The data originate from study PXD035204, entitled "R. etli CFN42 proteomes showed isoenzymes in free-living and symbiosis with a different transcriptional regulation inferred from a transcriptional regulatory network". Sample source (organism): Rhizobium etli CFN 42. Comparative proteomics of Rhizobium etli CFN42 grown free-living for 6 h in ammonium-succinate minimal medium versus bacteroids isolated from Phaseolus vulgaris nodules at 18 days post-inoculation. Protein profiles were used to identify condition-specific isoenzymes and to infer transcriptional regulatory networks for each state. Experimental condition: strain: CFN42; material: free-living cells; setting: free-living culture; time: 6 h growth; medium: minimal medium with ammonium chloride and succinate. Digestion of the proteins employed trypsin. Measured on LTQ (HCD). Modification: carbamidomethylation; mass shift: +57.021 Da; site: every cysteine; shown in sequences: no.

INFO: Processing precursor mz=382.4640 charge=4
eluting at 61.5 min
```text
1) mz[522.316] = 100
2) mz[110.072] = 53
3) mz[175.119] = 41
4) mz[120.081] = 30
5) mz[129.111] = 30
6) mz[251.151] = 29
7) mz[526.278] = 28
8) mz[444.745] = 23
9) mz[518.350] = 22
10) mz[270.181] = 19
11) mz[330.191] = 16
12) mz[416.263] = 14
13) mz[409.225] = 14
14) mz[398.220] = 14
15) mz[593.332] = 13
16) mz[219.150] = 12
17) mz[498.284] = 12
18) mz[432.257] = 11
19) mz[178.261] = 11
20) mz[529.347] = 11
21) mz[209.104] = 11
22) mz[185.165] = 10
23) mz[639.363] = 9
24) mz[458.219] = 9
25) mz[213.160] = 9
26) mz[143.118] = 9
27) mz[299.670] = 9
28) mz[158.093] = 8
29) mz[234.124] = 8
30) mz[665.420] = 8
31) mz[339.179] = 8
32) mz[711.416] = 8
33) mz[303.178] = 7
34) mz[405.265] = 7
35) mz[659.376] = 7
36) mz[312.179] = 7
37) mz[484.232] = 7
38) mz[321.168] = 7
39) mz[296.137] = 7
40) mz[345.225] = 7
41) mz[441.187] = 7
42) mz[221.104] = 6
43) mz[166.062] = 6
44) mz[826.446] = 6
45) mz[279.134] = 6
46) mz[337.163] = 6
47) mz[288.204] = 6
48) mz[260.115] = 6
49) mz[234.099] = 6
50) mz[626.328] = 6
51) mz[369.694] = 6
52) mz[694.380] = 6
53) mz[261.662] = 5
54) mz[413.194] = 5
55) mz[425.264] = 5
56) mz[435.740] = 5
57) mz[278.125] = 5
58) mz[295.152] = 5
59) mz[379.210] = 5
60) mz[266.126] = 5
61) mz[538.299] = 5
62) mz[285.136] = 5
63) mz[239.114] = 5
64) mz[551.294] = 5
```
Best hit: LHFAGLAGTHPIHR [near certain]
Mods: none | Monoisotopic mass: 1525.8266 Da | Precursor error: +0.2 ppm | Cleavages seen: 10 of 13 | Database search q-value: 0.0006 | Source protein: RNA polymerase sigma factor protein (Sigma-24) (rpoE3, Q2K5Q4) | Organism: Rhizobium etli | Residues the ladder does not order: L1-H2, A4-G5, G8-T9
Marked peaks:
| m/z | ion |
|---|---|
| 522.316 | y4 |
| 110.072 | imm(H) |
| 175.119 | y1 |
| 120.081 | imm(F) |
| 251.151 | b2 |
| 526.278 | b5 |
| 444.745 | y8^2 |
| 330.191 | y5^2 |
| 409.225 | y7^2 |
| 398.220 | b3 |
| 498.284 | a5 |
| 639.363 | b6 |
| 158.093 | y1-17 |
| 659.376 | y5 |
| 312.179 | y2 |
| 296.137 | GTH internal |
| 221.104 | TH-18 internal |
| 261.662 | y4^2 |
| 413.194 | HFAG internal |
| 425.264 | y3 |
| 435.740 | y8-18^2 |
| 278.125 | GTH-18 internal |
| 295.152 | y2-17 |
| 285.136 | HF internal |
| 239.114 | TH internal |